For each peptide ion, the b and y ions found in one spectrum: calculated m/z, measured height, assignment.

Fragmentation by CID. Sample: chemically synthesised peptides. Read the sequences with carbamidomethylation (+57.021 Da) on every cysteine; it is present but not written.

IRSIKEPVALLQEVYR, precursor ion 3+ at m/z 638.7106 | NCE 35
270.192 4 b2
299.705 1 b5^2
338.182 14 y2
347.680 2 y5^2
357.224 3 b3
364.227 6 b6^2
404.222 4 y6^2
412.753 9 b7^2
437.251 18 y3
460.764 2 y7^2
462.287 41 b8^2
470.309 18 b4
496.282 2 y8^2
497.806 31 b9^2
545.816 7 y9^2
554.348 66 b10^2
566.293 42 y4
594.343 40 y10^2
598.404 35 b5
610.890 69 b11^2
674.919 17 b12^2
694.352 100 y5
727.446 43 b6
739.440 17 b13^2
779.454 3 y13^2
788.975 16 b14^2
807.436 80 y6
822.970 2 y14^2
824.499 2 b7
870.506 12 b15^2
920.520 48 y7
923.567 5 b8
991.557 53 y8
994.604 7 b9
1090.625 5 y9
1107.688 3 b10
1187.678 4 y10
1220.772 1 b11

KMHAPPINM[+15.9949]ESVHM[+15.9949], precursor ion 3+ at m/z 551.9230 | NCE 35
166.053 9 y1
245.110 2 y4^2
260.143 4 b2
283.149 7 b5^2
303.112 16 y2
309.631 1 y5^2
331.676 24 b6^2
383.149 12 y6^2
388.218 61 b7^2
397.202 13 b3
402.181 7 y3
440.170 53 y7^2
445.239 28 b8^2
468.239 73 b4
489.213 33 y4
496.712 14 y8^2
518.757 69 b9^2
545.239 32 y9^2
565.292 8 b5
583.278 24 b10^2
593.765 100 y10^2
618.255 41 y5
626.794 6 b11^2
629.284 28 y11^2
662.344 3 b6
676.328 11 b12^2
697.813 18 y12^2
744.858 80 b13^2
763.333 16 y13^2
765.291 30 y6
775.428 46 b7
879.333 33 y7
889.471 7 b8
992.418 5 y8
1089.470 3 y9

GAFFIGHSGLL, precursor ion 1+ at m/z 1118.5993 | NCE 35
526.298 8 y5
536.287 1 b5
583.320 17 y6
593.308 2 b6
696.404 9 y7
730.367 26 b7
817.399 29 b8
843.472 8 y8
874.421 15 b9
987.505 100 b10
990.541 7 y9

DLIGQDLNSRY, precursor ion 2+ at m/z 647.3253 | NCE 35
229.118 19 b2
338.182 6 y2
342.202 21 b3
399.224 7 b4
425.214 18 y3
448.217 2 y7^2
476.728 2 y8^2
527.282 10 b5
533.270 93 y9^2
539.257 34 y4
556.788 46 b10^2
589.812 2 y10^2
652.341 12 y5
755.393 11 b7
767.368 34 y6
869.436 8 b8
895.427 16 y7
952.448 100 y8
956.468 3 b9
1065.532 9 y9
1112.569 5 b10

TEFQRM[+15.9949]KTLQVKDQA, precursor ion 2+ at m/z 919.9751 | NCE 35
461.235 29 y4
560.304 29 y5
662.326 7 b5
688.362 14 y6
689.861 21 b11^2
731.396 7 y12^2
753.909 71 b12^2
801.446 14 y7
804.930 50 y13^2
811.422 100 b13^2
875.451 93 b14^2
902.494 93 y8
937.456 14 b7
1151.588 21 b9
1279.646 21 b10
1378.715 29 b11

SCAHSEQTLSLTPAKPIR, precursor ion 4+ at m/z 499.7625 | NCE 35
248.070 4 b2
328.206 3 y9^3
336.624 4 b6^2
341.224 5 y6^2
365.901 5 y10^3
385.256 4 y3
391.748 12 y7^2
399.584 6 y11^3
400.653 9 b7^2
442.270 23 y12^3
448.290 8 y8^2
451.177 10 b8^2
456.166 4 b4
485.284 10 y13^3
491.806 100 y9^2
507.719 1 b9^2
543.198 1 b5
548.348 40 y10^2
551.235 1 b10^2
559.981 3 y15^3
583.660 30 y16^3
584.388 6 y5
598.872 30 y11^2
637.004 3 y17^3
662.901 6 y12^2
672.241 3 b6
681.441 4 y6
800.299 4 b7
901.347 4 b8

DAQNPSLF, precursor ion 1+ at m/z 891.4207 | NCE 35
279.170 1 y2
429.173 5 b4
463.255 41 y4
526.226 2 b5
577.298 10 y5
613.258 5 b6
705.357 6 y6
726.342 100 b7

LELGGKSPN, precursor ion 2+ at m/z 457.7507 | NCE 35
230.114 3 y2
243.134 68 b2
317.146 4 y3
336.687 17 y7^2
356.218 19 b3
391.724 3 b8^2
401.209 3 y8^2
413.239 5 b4
445.241 2 y4
502.262 11 y5
559.283 47 y6
598.356 2 b6
672.367 100 y7
685.388 3 b7
801.410 2 y8

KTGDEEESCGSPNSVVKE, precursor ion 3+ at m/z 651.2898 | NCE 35
276.155 28 y2
375.224 18 y3
386.714 8 y7^2
430.230 3 y8^2
438.683 4 b8^2
458.740 3 y9^2
474.292 2 y4
518.698 6 b9^2
531.241 7 b5
538.756 7 y10^2
547.209 4 b10^2
561.324 5 y5
582.272 11 y11^2
590.725 17 b11^2
639.251 20 b12^2
696.273 4 b13^2
739.789 3 b14^2
772.420 19 y7
775.836 3 y14^2
789.326 30 b7
838.857 100 b16^2
859.452 5 y8
861.860 7 y16^2
876.358 5 b8
902.905 46 b17^2
912.384 11 y17^2
916.473 9 y9
1036.389 3 b9
1076.504 2 y10
1093.410 2 b10
1180.442 4 b11

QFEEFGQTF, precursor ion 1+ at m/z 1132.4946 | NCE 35
395.193 2 y3
405.177 5 b3
452.214 2 y4
534.219 14 b4
599.282 29 y5
681.288 34 b5
728.325 22 y6
738.309 27 b6
857.368 19 y7
866.368 85 b7
967.416 100 b8
1004.436 3 y8